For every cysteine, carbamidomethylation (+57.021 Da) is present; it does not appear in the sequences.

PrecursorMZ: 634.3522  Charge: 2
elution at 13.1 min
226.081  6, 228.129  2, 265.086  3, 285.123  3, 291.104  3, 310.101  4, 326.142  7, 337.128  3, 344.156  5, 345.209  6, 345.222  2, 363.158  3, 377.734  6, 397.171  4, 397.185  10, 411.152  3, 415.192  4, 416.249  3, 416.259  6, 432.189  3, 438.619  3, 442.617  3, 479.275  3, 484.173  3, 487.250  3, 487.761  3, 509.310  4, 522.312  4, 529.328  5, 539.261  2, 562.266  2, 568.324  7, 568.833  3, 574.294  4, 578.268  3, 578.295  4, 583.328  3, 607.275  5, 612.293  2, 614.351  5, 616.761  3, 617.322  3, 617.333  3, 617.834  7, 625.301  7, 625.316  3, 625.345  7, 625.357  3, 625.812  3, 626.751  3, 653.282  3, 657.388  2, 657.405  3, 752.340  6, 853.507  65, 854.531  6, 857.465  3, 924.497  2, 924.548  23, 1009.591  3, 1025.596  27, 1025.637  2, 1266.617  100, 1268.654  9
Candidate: NQTAPVQLAPTK, 0.99
PTMs: none
Chemical formula: C55H94N16O18
Monoisotopic mass: 1266.6932 Da
Precursor mass error: -2.6 ppm
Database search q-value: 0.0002
Protein match: TldD/PmbA family protein (CC_2823, Q9A4K8)
Location: 129-140
Organism: Caulobacter vibrioides
Precursor neutral mass: 1266.690 Da
Residues the ladder does not order: N1-Q2, P5-V6, P10-K12
Ion assignments:
226.081  6 "b2-NH3", 228.129  2 "unassigned", 265.086  3 "unassigned", 285.123  3 "unassigned", 291.104  3 "unassigned", 310.101  4 "unassigned", 326.142  7 "b3-H2O", 337.128  3 "unassigned", 344.156  5 "b3", 345.209  6 "y3", 345.222  2 "unassigned", 363.158  3 "unassigned", 377.734  6 "unassigned", 397.171  4 "unassigned", 397.185  10 "b4-H2O", 411.152  3 "unassigned", 415.192  4 "b4", 416.249  3 "y4", 416.259  6 "unassigned", 432.189  3 "unassigned", 438.619  3 "unassigned", 442.617  3 "unassigned", 479.275  3 "unassigned", 484.173  3 "unassigned", 487.250  3 "unassigned", 487.761  3 "unassigned", 509.310  4 "unassigned", 522.312  4 "unassigned", 529.328  5 "y5", 539.261  2 "unassigned", 562.266  2 "unassigned", 568.324  7 "y11-H2O²⁺", 568.833  3 "unassigned", 574.294  4 "unassigned", 578.268  3 "unassigned", 578.295  4 "unassigned", 583.328  3 "unassigned", 607.275  5 "unassigned", 612.293  2 "unassigned", 614.351  5 "unassigned", 616.761  3 "unassigned", 617.322  3 "unassigned", 617.333  3 "unassigned", 617.834  7 "unassigned", 625.301  7 "unassigned", 625.316  3 "unassigned", 625.345  7 "prec-H2O²⁺", 625.357  3 "unassigned", 625.812  3 "unassigned", 626.751  3 "unassigned", 653.282  3 "unassigned", 657.388  2 "y6", 657.405  3 "unassigned", 752.340  6 "unassigned", 853.507  65 "y8", 854.531  6 "unassigned", 857.465  3 "unassigned", 924.497  2 "unassigned", 924.548  23 "y9", 1009.591  3 "unassigned", 1025.596  27 "y10", 1025.637  2 "unassigned", 1266.617  100 "unassigned", 1268.654  9 "unassigned"

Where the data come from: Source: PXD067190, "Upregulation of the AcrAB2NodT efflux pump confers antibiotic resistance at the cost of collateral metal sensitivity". Species: Caulobacter vibrioides. The sample: material: whole cells (total protein fraction). The digest was prepared with trypsin. These spectra were measured on timsTOF Pro.